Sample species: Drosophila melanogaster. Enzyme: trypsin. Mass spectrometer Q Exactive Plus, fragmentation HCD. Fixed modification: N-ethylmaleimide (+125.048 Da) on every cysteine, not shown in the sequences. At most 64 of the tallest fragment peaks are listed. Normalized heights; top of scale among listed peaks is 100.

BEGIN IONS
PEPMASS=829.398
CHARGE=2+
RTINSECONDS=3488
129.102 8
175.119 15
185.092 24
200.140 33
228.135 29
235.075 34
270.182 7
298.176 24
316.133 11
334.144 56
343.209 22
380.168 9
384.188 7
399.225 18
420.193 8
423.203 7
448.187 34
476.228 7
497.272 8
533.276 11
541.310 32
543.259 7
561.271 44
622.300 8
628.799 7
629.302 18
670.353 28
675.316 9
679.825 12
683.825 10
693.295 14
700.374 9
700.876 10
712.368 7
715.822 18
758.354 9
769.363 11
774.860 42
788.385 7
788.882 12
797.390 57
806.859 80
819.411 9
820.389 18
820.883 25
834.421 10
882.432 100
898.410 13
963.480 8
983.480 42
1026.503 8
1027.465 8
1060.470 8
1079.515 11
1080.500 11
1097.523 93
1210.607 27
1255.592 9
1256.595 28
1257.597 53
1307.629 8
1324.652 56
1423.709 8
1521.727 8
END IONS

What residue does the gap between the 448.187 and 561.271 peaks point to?
A gap of 113.084 fits leucine or isoleucine (L/I), residue mass 113.084.

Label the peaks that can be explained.
175.119: y1
200.140: internal NI-CO
228.135: internal NI
235.075: b2
316.133: b3-H2O
334.144: b3
343.209: y3
384.188: y7-H2O(2+)
420.193: a4
448.187: b4
497.272: b5-CH4SO
533.276: a5
541.310: y5
543.259: b5-H2O
561.271: b5
670.353: y6
675.316: b6
712.368: y13(2+)
758.354: b7-H2O
820.389: precursor-H2O(2+)
820.883: precursor-NH3(2+)
882.432: y8
983.480: y9
1079.515: y10-H2O
1080.500: y10-NH3
1097.523: y10
1210.607: y11
1307.629: y12-NH3
1324.652: y12
1423.709: y13

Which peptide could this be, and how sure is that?
M[Oxidation]SVNINTPDEPTPAR
Reliability: 99%
Close rivals: none in contention

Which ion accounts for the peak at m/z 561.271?
At m/z 561.271: b5, corresponding to the first 5 residues (MSVNI), charge 1+.

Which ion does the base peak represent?
The ion observed at m/z 882.432 is y8. It represents the last 8 residues (PDEPTPAR), charge 1+.